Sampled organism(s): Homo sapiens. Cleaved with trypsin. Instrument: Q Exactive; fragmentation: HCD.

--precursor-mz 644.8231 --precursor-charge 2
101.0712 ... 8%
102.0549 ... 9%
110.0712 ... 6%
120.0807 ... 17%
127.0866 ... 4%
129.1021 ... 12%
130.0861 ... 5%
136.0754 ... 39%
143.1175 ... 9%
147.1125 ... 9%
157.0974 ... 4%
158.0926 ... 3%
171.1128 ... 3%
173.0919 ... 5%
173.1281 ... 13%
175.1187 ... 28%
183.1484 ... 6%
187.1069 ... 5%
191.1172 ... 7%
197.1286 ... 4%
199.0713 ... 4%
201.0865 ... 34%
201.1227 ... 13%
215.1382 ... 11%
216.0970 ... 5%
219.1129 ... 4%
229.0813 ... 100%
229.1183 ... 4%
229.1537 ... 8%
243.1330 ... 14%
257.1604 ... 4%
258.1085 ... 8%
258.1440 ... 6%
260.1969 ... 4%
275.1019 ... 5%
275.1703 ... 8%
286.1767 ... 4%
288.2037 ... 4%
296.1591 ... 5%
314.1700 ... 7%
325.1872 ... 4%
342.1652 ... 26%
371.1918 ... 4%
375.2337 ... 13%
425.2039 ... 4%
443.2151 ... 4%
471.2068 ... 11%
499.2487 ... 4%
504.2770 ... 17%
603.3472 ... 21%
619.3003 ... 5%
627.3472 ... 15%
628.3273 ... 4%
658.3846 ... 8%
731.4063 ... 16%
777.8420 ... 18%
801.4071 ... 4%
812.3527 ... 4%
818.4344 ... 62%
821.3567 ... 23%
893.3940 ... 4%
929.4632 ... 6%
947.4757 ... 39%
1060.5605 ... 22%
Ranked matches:
1. (+26)-SDLESQVESLR (confidence 0.85)
2. something unlisted (confidence 0.15)
PTMs: an acetaldehyde adduct on the N-terminus | Theoretical neutral mass: 1287.6307 Da | Cleavages seen: 9 of 10 | Source protein: Keratin, type I cuticular Ha4 (KRT34, O76011) | Protein positions: 174-184 | Residues whose order the peaks leave open: S1-D2
Assignments: 101.0712 [imm. Q], 102.0549 [imm. E], 158.0926 [y_1-NH3], 173.1281 [internal-SL-CO], 175.1187 [y_1], 201.0865 [a_2], 201.1227 [internal-SL], 215.1382 [internal-LE-CO], 216.0970 [internal-SQ], 229.0813 [b_2], 229.1183 [internal-DL], 243.1330 [internal-LE], 288.2037 [y_2], 314.1700 [a_3], 342.1652 [b_3], 375.2337 [y_3], 443.2151 [a_4], 471.2068 [b_4], 504.2770 [y_4], 603.3472 [y_5], 731.4063 [y_6], 801.4071 [y_7-NH3], 818.4344 [y_7], 929.4632 [y_8-H2O], 947.4757 [y_8], 1060.5605 [y_9]